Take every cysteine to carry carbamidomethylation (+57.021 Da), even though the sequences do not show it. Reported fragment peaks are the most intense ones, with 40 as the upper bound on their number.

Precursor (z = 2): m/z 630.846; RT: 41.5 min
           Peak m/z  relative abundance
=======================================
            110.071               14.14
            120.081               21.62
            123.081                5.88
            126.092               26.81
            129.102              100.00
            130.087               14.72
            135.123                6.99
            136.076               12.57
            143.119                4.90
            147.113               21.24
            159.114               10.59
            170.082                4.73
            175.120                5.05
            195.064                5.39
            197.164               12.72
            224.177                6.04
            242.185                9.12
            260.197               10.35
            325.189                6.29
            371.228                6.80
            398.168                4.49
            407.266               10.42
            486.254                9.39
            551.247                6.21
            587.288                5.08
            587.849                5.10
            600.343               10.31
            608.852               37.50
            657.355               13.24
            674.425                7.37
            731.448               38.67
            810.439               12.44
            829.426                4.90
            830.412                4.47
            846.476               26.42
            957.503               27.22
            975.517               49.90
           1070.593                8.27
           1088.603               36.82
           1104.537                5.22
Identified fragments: 147.113: y1; 260.197: y2; 407.266: y3; 242.185: b2; 371.228: b3; 486.254: b4; 129.102: y1-H2O; 130.087: y1-NH3; 224.177: b2-H2O; 120.081: imm(F)
First choice: KLEDGPK[Malonyl]FLK (0.99)
Modified residues: malonylation on K7; Elemental formula: C58H93N13O18; Share of listed intensity explained: 33%; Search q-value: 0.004; Residues the ladder does not order: K1-L2, G5-K7

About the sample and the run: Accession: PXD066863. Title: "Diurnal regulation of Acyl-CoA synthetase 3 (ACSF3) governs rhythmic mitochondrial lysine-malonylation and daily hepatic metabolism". Sample: Mus musculus. Conditions of this sample: material: liver; genotype: Acsf3 knockdown (sh-Acsf3); time: 21 hour; extract: anti-malonyl-lysine antibody enrichment; spike-in: heavy SILAC liver reference mix. The protease here was trypsin. Peptides were fragmented with HCD and the spectra were recorded on Orbitrap Exploris 480.